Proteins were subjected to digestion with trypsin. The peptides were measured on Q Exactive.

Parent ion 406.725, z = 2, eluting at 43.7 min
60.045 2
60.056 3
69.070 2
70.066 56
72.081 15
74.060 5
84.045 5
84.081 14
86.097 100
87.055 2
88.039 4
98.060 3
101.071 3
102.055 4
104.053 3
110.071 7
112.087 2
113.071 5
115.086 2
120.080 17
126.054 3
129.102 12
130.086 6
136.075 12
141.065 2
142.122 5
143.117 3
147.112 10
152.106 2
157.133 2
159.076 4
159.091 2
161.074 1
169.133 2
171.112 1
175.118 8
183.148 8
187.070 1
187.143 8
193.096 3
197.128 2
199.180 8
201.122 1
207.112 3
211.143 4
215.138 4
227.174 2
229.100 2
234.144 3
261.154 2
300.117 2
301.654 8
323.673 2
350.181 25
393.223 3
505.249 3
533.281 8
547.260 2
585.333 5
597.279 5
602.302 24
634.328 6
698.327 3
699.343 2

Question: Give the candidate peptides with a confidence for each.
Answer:
1) IPPSGWR [probable]

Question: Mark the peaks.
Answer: {"175.118": "y1", "505.249": "y4", "602.302": "y5", "301.654": "y5^2", "350.181": "y6^2", "211.143": "b2", "183.148": "a2", "60.045": "immonium S", "70.066": "immonium P", "86.097": "immonium L/I", "112.087": "immonium R-NH3", "159.091": "immonium W"}

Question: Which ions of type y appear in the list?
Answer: y1, y4, y5 and y6.